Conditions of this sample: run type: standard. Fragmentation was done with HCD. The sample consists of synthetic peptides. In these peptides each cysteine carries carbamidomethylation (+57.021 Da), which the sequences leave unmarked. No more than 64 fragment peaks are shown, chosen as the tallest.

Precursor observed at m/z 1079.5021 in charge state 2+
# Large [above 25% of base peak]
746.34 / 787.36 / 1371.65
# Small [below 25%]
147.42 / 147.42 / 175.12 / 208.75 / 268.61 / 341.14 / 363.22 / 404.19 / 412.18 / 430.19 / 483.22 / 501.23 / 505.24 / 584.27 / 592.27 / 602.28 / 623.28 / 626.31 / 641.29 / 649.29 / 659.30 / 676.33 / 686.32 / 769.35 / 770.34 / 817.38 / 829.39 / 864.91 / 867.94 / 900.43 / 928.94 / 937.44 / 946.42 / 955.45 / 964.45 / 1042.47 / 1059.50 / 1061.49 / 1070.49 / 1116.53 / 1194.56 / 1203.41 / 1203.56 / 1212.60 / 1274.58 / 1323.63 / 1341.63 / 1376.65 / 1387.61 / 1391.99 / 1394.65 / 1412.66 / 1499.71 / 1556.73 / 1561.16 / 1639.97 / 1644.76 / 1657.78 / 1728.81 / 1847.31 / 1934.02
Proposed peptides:
1) ETAGAATGQPASGLEAPGSTNDR (confidence 99%)
Formula: C86H140N28O37
Precursor mass error: -1.7 ppm
Measured neutral mass: 2156.990 Da
Residues whose order the peaks leave open: E1-T2, P10-A11, N21-D22
Ion assignments: 175.12 y1; 341.14 b4-18; 404.19 y3; 412.18 b5-18; 430.19 b5; 483.22 b6-18; 501.23 b6; 505.24 y4; 584.27 b7-18; 592.27 y5; 602.28 b7; 641.29 b8-18; 649.29 y6; 659.30 b8; 686.32 y14^2; 746.34 y7; 769.35 b9-18; 787.36 b9; 817.38 y8; 829.39 y17^2; 864.91 y18^2; 900.43 y19^2; 928.94 y20^2; 937.44 b11-18; 946.42 y9; 955.45 b11; 964.45 y21^2; 1042.47 b12; 1059.50 y10; 1070.49 precursor-18^2; 1116.53 y11; 1203.56 y12; 1341.63 b15; 1371.65 y14; 1394.65 b16-18; 1412.66 b16; 1499.71 y15; 1556.73 y16; 1657.78 y17; 1728.81 y18